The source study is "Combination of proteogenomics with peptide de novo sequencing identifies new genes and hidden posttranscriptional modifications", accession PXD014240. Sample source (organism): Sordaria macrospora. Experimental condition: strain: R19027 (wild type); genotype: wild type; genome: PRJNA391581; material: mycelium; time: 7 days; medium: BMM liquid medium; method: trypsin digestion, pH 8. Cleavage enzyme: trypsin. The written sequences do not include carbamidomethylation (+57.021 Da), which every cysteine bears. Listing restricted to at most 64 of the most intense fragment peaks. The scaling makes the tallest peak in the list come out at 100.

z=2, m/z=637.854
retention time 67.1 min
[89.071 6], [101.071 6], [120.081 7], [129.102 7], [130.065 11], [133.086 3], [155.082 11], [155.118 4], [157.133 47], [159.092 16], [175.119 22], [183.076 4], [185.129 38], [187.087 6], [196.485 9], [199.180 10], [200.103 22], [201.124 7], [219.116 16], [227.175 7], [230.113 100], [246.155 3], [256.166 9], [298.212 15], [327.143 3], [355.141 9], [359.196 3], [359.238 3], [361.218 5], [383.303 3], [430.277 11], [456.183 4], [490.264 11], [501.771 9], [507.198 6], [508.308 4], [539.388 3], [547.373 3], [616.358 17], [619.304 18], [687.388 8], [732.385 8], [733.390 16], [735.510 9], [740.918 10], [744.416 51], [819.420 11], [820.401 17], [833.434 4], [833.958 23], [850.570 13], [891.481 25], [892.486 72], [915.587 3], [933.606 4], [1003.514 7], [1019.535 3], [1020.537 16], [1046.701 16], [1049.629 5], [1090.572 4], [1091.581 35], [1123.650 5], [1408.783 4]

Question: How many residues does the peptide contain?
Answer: The peptide is 12 residues long.

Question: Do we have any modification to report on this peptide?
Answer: Modifications to report: none.

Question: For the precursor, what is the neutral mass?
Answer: From (m/z − 1.00728) × 2 we get 1273.693 Da.

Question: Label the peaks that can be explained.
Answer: y1 +R 175.119; y2 +A 246.155; y3 +L 359.238; y4 +A 430.277; y5 +W 616.358; y6 +A 687.388; y7 +G 744.416; y8 +F 891.481; y9 +Q 1019.535; y10 +A 1090.572; b2 +AI 185.129; b3 +A 256.166; y9-NH3++ 501.771; a2 157.133; imm(Q) 101.071; imm(F) 120.081; imm(W) 159.092

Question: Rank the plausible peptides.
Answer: AIAQFGAWALAR
Probability correct: 99%
Runners-up: n/a

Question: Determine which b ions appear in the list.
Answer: b2 and b3.

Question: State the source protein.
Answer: Alpha/beta hydrolase fold-3 domain-containing protein (SMACR_03885, A0A8S8ZKD8), residues 451 to 462.

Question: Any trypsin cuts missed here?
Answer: Zero.

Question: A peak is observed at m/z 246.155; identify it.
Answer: m/z 246.155 is assigned as y2, that is, the last 2 residues (AR), charge 1+.